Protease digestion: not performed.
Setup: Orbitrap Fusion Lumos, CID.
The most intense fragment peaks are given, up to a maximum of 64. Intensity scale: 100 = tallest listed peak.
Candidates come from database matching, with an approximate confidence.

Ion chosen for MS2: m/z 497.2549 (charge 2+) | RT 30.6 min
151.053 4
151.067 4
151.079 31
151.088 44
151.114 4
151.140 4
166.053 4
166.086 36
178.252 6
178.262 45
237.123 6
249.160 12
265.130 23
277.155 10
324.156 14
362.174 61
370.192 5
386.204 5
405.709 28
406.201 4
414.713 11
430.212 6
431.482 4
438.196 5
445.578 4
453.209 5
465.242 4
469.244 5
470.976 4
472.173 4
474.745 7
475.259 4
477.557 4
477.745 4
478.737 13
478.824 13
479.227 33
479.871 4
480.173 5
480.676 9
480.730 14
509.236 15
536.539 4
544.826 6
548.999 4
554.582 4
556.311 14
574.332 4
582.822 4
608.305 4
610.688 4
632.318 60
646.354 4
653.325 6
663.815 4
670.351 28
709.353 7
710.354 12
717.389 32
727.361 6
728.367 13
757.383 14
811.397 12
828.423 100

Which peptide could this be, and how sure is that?
KEQVANSAF
Probability correct: 0.99
Runners-up: none found

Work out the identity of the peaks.
166.086 → y(1)
237.123 → y(2)
324.156 → y(3)
370.192 → b(7)-H2O(2+)
386.204 → b(3)
405.709 → b(8)-H2O(2+)
406.201 → b(8)-NH3(2+)
414.713 → b(8)(2+)
438.196 → y(4)
509.236 → y(5)
556.311 → b(5)
608.305 → y(6)
653.325 → b(6)-NH3
670.351 → b(6)
757.383 → b(7)
811.397 → b(8)-NH3
828.423 → b(8)